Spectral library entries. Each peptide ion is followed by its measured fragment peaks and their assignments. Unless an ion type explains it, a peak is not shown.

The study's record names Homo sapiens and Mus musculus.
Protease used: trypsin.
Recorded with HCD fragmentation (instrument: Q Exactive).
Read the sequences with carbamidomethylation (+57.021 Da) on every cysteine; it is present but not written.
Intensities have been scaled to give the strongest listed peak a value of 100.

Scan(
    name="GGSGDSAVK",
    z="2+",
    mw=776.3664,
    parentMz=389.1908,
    peak_list={101.108: (2, "imm. K"), 115.051: (3, "b_2"), 129.102: (32, "y_1-H2O"), 130.086: (28, "y_1-NH3"), 147.113: (100, "y_1"), 184.073: (1, "b_3-H2O"), 202.083: (2, "b_3"), 240.135: (6, "int. SAV-H2O"), 246.183: (3, "y_2"), 258.145: (25, "int. SAV"), 317.221: (4, "y_3"), 323.166: (4, "y_7-H2O++"), 332.171: (2, "y_7++"), 351.676: (11, "y_8-H2O++"), 380.187: (2, "precursor-H2O++"), 404.248: (6, "y_4"), 519.276: (5, "y_5"), 576.301: (11, "y_6"), 663.331: (6, "y_7")}
)
How sure: high

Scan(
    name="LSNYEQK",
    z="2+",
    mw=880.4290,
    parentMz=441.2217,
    peak_list={101.071: (24, "imm. Q"), 102.055: (18, "imm. E"), 129.102: (100, "y_1-H2O"), 130.086: (37, "y_1-NH3"), 136.076: (42, "imm. Y"), 147.113: (63, "y_1"), 173.128: (71, "a_2"), 183.113: (23, "b_2-H2O"), 201.123: (61, "b_2"), 257.161: (39, "y_2-H2O"), 258.145: (64, "y_2-NH3"), 275.172: (57, "y_2"), 386.202: (45, "y_3-H2O"), 404.215: (18, "y_3"), 407.158: (13, "int. NYE"), 494.186: (13, "int. SNYE"), 567.277: (27, "y_4"), 664.292: (15, "y_5-NH3"), 681.318: (52, "y_5"), 751.331: (18, "y_6-NH3"), 768.352: (100, "y_6")}
)
How sure: high

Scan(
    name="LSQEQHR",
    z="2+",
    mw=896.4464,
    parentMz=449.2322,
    peak_list={101.071: (19, "imm. Q"), 110.071: (11, "imm. H"), 112.087: (5, "imm. R-NH3"), 157.109: (4, "y_1-H2O"), 158.092: (15, "y_1-NH3"), 173.129: (28, "a_2"), 175.119: (100, "y_1"), 183.112: (7, "b_2-H2O"), 201.123: (18, "b_2"), 216.098: (16, "int. SQ"), 276.136: (4, "y_4-H2O++"), 311.170: (5, "b_3-H2O"), 312.177: (21, "y_2"), 340.167: (23, "y_5-H2O++"), 340.661: (35, "y_5-NH3++"), 383.682: (9, "y_6-H2O++"), 392.688: (50, "y_6++"), 423.210: (4, "y_3-NH3"), 440.235: (30, "y_3"), 551.263: (5, "y_4-H2O"), 569.278: (51, "y_4"), 679.325: (7, "y_5-H2O"), 680.312: (10, "y_5-NH3"), 697.337: (41, "y_5"), 766.357: (8, "y_6-H2O"), 784.370: (59, "y_6")}
)
How sure: high